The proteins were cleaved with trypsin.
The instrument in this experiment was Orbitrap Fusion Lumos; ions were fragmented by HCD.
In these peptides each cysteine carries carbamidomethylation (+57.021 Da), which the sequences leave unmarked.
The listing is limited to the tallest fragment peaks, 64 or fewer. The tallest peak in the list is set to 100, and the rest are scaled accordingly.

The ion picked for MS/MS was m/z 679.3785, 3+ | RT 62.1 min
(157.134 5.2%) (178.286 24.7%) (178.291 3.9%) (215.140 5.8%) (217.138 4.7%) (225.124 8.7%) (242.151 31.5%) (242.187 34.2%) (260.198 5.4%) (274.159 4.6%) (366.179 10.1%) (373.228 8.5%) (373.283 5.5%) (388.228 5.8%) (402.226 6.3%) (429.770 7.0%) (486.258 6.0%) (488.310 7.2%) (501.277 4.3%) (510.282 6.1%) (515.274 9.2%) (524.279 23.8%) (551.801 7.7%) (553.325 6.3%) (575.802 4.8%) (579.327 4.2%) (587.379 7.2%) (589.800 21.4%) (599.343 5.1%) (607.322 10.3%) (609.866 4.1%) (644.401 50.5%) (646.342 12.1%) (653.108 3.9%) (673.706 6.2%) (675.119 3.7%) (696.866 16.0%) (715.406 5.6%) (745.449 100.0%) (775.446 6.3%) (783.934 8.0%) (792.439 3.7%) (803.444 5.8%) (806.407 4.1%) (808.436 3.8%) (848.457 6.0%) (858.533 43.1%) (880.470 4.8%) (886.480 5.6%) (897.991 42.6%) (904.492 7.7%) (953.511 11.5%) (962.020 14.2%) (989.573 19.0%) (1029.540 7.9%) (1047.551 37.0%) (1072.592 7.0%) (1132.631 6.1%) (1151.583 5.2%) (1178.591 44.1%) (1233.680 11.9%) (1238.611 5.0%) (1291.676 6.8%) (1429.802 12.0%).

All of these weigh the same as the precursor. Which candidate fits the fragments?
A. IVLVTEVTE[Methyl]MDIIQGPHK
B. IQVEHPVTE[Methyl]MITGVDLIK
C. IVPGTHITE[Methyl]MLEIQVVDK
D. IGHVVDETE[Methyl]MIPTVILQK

Candidate B: IQVEHPVTE[Methyl]MITGVDLIK.

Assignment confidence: 90%
Annotation: int. IT at 215.140; b2-NH3 at 225.124; b2 at 242.151; y2-H2O at 242.187; y2 at 260.198; int. VEH at 366.179; y7++ at 373.228; y3 at 373.283; b7++ at 402.226; y8++ at 429.770; y4 at 488.310; b9-H2O++ at 515.274; b9++ at 524.279; a5 at 579.327; y5 at 587.379; b10++ at 589.800; b5 at 607.322; y6 at 644.401; b11++ at 646.342; prec-NH3+++ at 673.706; b12++ at 696.866; y13++ at 715.406; y7 at 745.449; a7 at 775.446; y14++ at 783.934; b7 at 803.444; y15++ at 848.457; y8 at 858.533; b8-H2O at 886.480; y16++ at 897.991; b8 at 904.492; y17-NH3++ at 953.511; y17++ at 962.020; y9 at 989.573; b9-H2O at 1029.540; b9 at 1047.551; y10 at 1132.631; b10 at 1178.591; y11 at 1233.680; b11 at 1291.676; y13 at 1429.802